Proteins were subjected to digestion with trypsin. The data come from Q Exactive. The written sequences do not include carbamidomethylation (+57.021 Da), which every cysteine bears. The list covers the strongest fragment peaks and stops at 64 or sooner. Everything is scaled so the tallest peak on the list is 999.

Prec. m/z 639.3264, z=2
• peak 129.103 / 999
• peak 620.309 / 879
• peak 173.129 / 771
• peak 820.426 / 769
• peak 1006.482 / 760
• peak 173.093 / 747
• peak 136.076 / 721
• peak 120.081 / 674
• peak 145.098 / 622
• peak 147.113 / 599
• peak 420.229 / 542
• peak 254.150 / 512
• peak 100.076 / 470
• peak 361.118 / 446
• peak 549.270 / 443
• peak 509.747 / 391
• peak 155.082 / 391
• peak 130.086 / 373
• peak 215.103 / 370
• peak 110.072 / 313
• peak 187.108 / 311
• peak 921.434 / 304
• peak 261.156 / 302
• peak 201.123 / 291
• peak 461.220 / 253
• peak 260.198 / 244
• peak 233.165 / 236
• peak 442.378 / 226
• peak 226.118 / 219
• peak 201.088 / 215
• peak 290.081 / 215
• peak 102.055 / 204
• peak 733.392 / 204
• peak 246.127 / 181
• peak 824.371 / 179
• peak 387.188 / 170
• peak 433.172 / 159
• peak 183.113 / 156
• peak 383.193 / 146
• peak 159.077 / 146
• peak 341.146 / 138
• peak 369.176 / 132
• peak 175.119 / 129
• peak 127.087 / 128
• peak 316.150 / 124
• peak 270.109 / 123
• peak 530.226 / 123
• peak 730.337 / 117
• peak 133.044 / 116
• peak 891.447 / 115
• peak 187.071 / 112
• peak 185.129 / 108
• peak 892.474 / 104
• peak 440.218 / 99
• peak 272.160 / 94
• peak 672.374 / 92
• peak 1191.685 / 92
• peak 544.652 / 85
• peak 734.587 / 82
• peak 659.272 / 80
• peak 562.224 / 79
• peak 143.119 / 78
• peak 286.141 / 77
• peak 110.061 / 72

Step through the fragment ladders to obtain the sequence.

At charge 2+, a precursor m/z of 639.3264 gives a neutral mass of 1276.638 Da.

In the y series, reading runs from the C-terminus and begins at water plus a proton (19.018):
y1 147.113: +128.095 = K
y2 260.198: +113.085 = L/I
y3 420.229: +160.031 = C(+57.02)
y4 549.270: +129.041 = E
y5 620.309: +71.039 = A
y6 733.392: +113.083 = L/I
y7 820.426: +87.034 = S
y9 1006.482: +186.056 = a gap (could be A + D, or E + G, in either order)
Delta (MH+ - last y): 271.16 = a gap that this step does not resolve

b series, read from the N-terminus, beginning at a proton (1.007):
b2 173.093: +172.086 = a gap (could be A + T, in either order)
b3 272.160: +99.067 = V
b4 387.188: +115.028 = D

From b 387.188, y 820.426 and the neutral mass: 71.04 = A

These steps get as far as <gap 172.086>VDASLAECLK, leaving the gaps open. Each L may be isoleucine.

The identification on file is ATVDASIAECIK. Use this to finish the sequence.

172.086 Da is AT, whose residues add up to 172.085.
Peptide mass: 1276.633 Da (calculated).

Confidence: 99%
Peak assignments: 102.055 imm. E, 129.103 y1-H2O, 130.086 y1-NH3, 133.044 imm. C(cam), 145.098 a2, 147.113 y1, 155.082 b2-H2O, 159.077 internal AS, 173.093 b2, 173.129 internal TV-CO, 183.113 internal TV-H2O, 185.129 internal IA, 187.071 internal DA, 187.108 internal VD-CO, 201.088 internal AE, 201.123 internal TV, 215.103 internal VD, 254.150 b3-H2O, 260.198 y2, 272.160 b3, 286.141 internal VDA, 290.081 internal EC, 316.150 internal TVD, 361.118 internal AEC, 369.176 b4-H2O, 387.188 b4, 420.229 y3, 440.218 b5-H2O, 549.270 y4, 620.309 y5, 733.392 y6, 820.426 y7, 1006.482 y9